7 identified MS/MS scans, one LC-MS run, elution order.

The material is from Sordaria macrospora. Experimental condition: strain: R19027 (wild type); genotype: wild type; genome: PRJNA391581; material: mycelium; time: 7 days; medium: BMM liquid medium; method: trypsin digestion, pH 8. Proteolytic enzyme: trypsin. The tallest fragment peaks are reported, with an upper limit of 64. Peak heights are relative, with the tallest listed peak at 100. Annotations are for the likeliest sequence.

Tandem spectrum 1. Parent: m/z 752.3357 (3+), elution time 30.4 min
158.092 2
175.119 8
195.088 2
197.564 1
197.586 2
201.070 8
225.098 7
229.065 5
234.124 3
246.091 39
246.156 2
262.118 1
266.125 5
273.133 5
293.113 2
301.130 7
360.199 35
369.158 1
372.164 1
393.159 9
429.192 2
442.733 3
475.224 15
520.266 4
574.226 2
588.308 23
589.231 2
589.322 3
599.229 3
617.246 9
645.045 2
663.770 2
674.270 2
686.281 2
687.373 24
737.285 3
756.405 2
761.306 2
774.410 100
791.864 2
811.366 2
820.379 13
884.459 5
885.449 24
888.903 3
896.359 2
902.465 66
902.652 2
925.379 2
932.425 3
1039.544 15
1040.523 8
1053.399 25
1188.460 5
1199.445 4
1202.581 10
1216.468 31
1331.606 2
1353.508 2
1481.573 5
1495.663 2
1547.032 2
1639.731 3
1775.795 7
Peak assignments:
- 158.092: y1-NH3
- 175.119: y1
- 195.088: internal HG
- 225.098: internal SH
- 229.065: b2-NH3
- 234.124: internal NF-CO
- 246.091: b2
- 246.156: y2
- 262.118: internal NF
- 266.125: internal HQ
- 273.133: internal YH-CO
- 293.113: internal YE
- 301.130: internal YH
- 360.199: y3
- 372.164: internal FSH
- 393.159: b3
- 442.733: y8-H2O^2
- 475.224: y4
- 520.266: y9^2
- 588.308: y5
- 599.229: b5-H2O
- 617.246: b5
- 674.270: b6
- 687.373: y6
- 756.405: y7-H2O
- 761.306: b7
- 774.410: y7
- 811.366: y14-NH3^2
- 884.459: y8-H2O
- 885.449: y8-NH3
- 902.465: y8
- 1039.544: y9
- 1053.399: b9
- 1199.445: b10-NH3
- 1202.581: y10
- 1216.468: b10
- 1353.508: b11
- 1481.573: b12
- 1775.795: y15
Ranked matches:
1) MNFSHGSYEYHQSVIDNAR	99%
Molecular formula: C97H139N29O32S | Bond coverage: 16 of 18 | Order not fixed by the main ion series: M1-N2, Y8-E9

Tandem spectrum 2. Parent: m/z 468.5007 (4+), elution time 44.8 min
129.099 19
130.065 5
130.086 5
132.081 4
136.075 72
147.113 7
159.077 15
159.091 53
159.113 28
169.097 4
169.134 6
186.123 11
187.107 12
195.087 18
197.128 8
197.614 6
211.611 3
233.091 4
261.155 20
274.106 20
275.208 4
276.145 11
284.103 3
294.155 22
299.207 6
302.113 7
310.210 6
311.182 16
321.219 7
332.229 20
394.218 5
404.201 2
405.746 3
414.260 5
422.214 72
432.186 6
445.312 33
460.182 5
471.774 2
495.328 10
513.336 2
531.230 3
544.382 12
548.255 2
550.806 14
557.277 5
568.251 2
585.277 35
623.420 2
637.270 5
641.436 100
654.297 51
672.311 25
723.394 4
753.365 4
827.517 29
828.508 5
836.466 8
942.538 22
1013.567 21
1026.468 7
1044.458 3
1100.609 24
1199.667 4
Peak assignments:
- 130.086: y1-NH3
- 136.075: Imm-Y
- 147.113: y1
- 159.077: internal SA
- 159.091: Imm-W
- 159.113: internal SV-CO
- 169.097: internal SV-H2O
- 169.134: internal PV-CO
- 186.123: internal GK
- 187.107: internal SV
- 195.087: b2
- 197.128: internal PV
- 211.611: b4^2
- 275.208: y2
- 276.145: b3-H2O
- 294.155: b3
- 299.207: internal LGK
- 302.113: internal DW
- 310.210: internal PVL
- 321.219: y6^2
- 332.229: y3
- 394.218: a4
- 404.201: b4-H2O
- 405.746: y7-NH3^2
- 414.260: y7^2
- 422.214: b4
- 445.312: y4
- 460.182: internal SADW
- 471.774: y8^2
- 495.328: internal PVLGK
- 544.382: y5
- 550.806: y10^2
- 568.251: b5-NH3
- 585.277: b5
- 641.436: y6
- 654.297: b6-H2O
- 672.311: b6
- 753.365: b7-H2O
- 827.517: y7
- 942.538: y8
- 1026.468: b10-H2O
- 1100.609: y10
- 1199.667: y11
Ranked matches:
1) HGVQYSVSADWPVLGKK	99%
Molecular formula: C86H131N23O24 | Bond coverage: 14 of 16 | Order not fixed by the main ion series: H1-G2, S8-A9

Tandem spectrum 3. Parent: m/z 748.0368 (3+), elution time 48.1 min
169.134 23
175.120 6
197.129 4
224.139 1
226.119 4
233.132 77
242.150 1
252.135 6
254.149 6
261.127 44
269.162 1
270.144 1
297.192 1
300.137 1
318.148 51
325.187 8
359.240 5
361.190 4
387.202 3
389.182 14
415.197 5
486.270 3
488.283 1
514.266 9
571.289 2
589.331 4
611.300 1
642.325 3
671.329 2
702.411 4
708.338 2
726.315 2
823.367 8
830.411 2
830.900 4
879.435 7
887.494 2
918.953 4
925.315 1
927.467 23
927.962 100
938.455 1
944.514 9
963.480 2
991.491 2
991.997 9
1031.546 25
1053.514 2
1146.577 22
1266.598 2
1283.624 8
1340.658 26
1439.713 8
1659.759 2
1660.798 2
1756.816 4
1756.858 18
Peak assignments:
- 175.120: y1
- 197.129: b2-CH4SO
- 226.119: internal GAP
- 233.132: a2
- 242.150: internal QL
- 252.135: internal PPG
- 254.149: b3-CH4SO
- 261.127: b2
- 300.137: b3-H2O
- 318.148: b3
- 325.187: b4-CH4SO
- 359.240: y3
- 361.190: a4
- 389.182: b4
- 415.197: internal PPGY
- 488.283: y4
- 514.266: internal PPGYV
- 571.289: internal PPGYVG
- 589.331: y5
- 642.325: y12^2
- 702.411: y6
- 830.411: y16^2
- 887.494: y8
- 918.953: y18-NH3^2
- 927.467: y18^2
- 944.514: y9
- 991.491: y20^2
- 1031.546: y10
- 1146.577: y11
- 1266.598: y12-NH3
- 1283.624: y12
- 1340.658: y13
- 1439.713: y14
- 1756.858: y17
Ranked matches:
1) M[Oxidation]IGAPPGYVGHDSGGQLTEALR	99%
Molecular formula: C96H152N28O32S | Bond coverage: 17 of 21 | Order not fixed by the main ion series: M1-I2, G7-Y8, G15-Q16, A20-L21

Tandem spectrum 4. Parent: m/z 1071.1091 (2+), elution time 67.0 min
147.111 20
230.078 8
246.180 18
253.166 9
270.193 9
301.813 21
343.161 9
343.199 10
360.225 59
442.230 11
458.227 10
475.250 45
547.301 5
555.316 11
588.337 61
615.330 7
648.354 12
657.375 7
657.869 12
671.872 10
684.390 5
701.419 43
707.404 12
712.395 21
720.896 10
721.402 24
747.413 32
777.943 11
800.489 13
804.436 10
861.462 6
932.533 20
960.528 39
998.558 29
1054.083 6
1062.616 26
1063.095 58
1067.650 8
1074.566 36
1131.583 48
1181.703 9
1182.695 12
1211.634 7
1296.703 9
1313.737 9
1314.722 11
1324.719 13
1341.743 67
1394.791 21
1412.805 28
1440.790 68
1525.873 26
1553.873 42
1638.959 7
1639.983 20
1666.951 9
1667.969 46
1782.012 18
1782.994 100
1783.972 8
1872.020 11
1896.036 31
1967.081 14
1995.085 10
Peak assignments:
- 147.111: y1
- 230.078: internal DN
- 246.180: y2
- 253.166: b2-NH3
- 270.193: b2
- 343.161: internal LDN
- 343.199: y3-NH3
- 360.225: y3
- 442.230: internal LDNV
- 458.227: y4-NH3
- 475.250: y4
- 547.301: b4
- 588.337: y5
- 648.354: b5
- 684.390: y6-NH3
- 701.419: y6
- 712.395: b14-NH3^2
- 720.896: b14^2
- 747.413: b6
- 800.489: y7
- 804.436: b7
- 861.462: b8
- 932.533: a9
- 960.528: b9
- 1067.650: y10
- 1074.566: b10
- 1131.583: b11
- 1181.703: y11
- 1211.634: b12-NH3
- 1313.737: a13
- 1324.719: b13-NH3
- 1341.743: b13
- 1394.791: y14
- 1412.805: a14
- 1440.790: b14
- 1553.873: b15
- 1638.959: a16
- 1666.951: b16
- 1782.012: b17
- 1872.020: y18
- 1896.036: b18
- 1995.085: b19
Ranked matches:
1) IRYNTVGGVNGPLVILDNVK	99%
Molecular formula: C96H161N27O28 | Bond coverage: 16 of 19 | Order not fixed by the main ion series: I1-R2, Y3-N4, P12-L13

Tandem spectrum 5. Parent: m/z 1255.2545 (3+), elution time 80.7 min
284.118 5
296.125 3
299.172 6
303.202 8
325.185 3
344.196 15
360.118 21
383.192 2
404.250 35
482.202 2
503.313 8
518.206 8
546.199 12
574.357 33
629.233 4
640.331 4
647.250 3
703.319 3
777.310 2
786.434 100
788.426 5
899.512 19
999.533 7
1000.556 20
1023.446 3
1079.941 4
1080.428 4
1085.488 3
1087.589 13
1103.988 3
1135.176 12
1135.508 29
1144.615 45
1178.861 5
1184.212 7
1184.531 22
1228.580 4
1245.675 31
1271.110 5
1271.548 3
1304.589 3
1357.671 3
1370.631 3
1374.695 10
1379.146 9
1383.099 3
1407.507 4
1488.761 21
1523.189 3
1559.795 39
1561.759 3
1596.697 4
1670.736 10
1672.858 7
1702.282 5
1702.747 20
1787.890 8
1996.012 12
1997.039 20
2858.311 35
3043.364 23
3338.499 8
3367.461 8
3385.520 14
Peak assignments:
- 299.172: internal NLA
- 303.202: y3
- 325.185: internal PLN
- 344.196: b3-H2O
- 360.118: internal PDM[Oxidation]
- 383.192: internal PDAV
- 404.250: y4
- 503.313: y5
- 546.199: internal PDM[Oxidation]W
- 574.357: y6
- 647.250: internal PDM[Oxidation]WT
- 703.319: b6-H2O
- 786.434: y8
- 899.512: y9
- 1000.556: y10
- 1087.589: y11
- 1144.615: y12
- 1245.675: y13
- 1271.110: y24^2
- 1357.671: y14-NH3
- 1374.695: y14
- 1488.761: y15
- 1559.795: y16
- 1672.858: y17
- 1997.039: y20
- 3385.520: y31-NH3
Ranked matches:
1) ITFPDM[Oxidation]WTNTC[Carbamidomethyl]C[Carbamidomethyl]SHPLNLANETGSTLPDAVTGVK	90%
Molecular formula: C161H251N43O55S3 | Bond coverage: 16 of 33 | Order not fixed by the main ion series: I1-T10, C11-H14, P15-N17, P27-D28, G32-K34

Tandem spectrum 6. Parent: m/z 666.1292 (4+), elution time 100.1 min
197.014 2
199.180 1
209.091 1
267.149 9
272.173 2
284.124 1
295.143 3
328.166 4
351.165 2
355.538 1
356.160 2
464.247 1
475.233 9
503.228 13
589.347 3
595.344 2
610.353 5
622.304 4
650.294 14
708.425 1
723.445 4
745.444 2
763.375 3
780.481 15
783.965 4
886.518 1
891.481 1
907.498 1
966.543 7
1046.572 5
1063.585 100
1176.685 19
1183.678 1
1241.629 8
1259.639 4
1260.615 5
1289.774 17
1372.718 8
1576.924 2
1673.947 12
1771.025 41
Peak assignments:
- 209.091: b2
- 267.149: internal FF-CO
- 272.173: y2
- 284.124: internal PGE
- 295.143: internal FF
- 328.166: a3
- 356.160: b3
- 475.233: a4
- 503.228: b4
- 595.344: internal PPSSII
- 622.304: a5
- 650.294: b5
- 745.444: y14^2
- 763.375: b6
- 780.481: y7
- 891.481: b7
- 966.543: y9
- 1046.572: y10-NH3
- 1063.585: y10
- 1176.685: y11
- 1241.629: b11-H2O
- 1259.639: b11
- 1289.774: y12
- 1372.718: b12
- 1576.924: y15
- 1673.947: y16
- 1771.025: y17
Ranked matches:
1) [Gln->pyro-Glu]-QPFFFLKPPSSIILPGEGPVVRPR	99%
Molecular formula: C129H197N31O30 | Bond coverage: 16 of 23 | Order not fixed by the main ion series: Q1-P2, G16-E17, G18-R22, P23-R24

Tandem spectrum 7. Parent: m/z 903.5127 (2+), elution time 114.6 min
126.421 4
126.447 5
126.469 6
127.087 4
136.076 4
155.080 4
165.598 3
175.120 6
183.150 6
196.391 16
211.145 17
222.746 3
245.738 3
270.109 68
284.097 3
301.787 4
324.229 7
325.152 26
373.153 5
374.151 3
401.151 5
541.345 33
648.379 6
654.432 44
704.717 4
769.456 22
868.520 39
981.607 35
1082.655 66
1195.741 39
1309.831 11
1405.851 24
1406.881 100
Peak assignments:
- 127.087: a2
- 155.080: b2
- 175.120: y1
- 183.150: internal PL-CO
- 211.145: internal PL
- 270.109: b3
- 324.229: internal PLL
- 373.153: a4
- 401.151: b4
- 541.345: y5
- 654.432: y6
- 769.456: y7
- 868.520: y8
- 981.607: y9
- 1082.655: y10
- 1195.741: y11
- 1405.851: y13
Ranked matches:
1) GPDMPLLTLVDLPGLVR	99%
Molecular formula: C82H140N20O23S | Bond coverage: 11 of 16 | Order not fixed by the main ion series: G1-P2, P5-L6, P13-V16